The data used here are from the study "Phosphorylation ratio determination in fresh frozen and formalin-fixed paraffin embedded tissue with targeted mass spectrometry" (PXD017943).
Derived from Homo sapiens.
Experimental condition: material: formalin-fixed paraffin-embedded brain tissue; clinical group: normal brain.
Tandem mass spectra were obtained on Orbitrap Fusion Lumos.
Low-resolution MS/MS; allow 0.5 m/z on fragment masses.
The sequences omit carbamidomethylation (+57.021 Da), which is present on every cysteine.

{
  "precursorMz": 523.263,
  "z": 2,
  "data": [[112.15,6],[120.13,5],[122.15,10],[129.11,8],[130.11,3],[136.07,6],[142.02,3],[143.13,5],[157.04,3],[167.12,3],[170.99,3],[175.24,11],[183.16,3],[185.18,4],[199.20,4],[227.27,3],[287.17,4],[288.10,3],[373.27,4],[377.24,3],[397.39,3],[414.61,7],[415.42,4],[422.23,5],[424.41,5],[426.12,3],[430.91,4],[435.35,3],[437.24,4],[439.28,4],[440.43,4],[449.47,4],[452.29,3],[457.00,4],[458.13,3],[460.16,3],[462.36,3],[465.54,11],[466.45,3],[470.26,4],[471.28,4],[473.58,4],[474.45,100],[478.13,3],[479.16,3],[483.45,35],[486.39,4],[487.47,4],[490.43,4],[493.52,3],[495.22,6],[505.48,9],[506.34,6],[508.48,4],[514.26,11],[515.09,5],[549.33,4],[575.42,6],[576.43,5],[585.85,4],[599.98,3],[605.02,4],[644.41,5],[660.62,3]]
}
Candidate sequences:
1. RFS[Phospho]VSTLR 0.40
2. RFSVS[Phospho]TLR 0.30
3. RFSVST[Phospho]LR 0.25
Precursor neutral mass: 1044.511 Da
Annotated peaks (top candidate):
- y1 +R, 175.24
- y5, 575.42
- b3 +RFS[Phospho], 471.28
- y6-H3PO4, 644.41
- b2-NH3, 287.17
- b3-H3PO4, 373.27
- a1, 129.11
- parent-H3PO4++, 474.45
- parent-H2O++, 514.26
- Imm-F, 120.13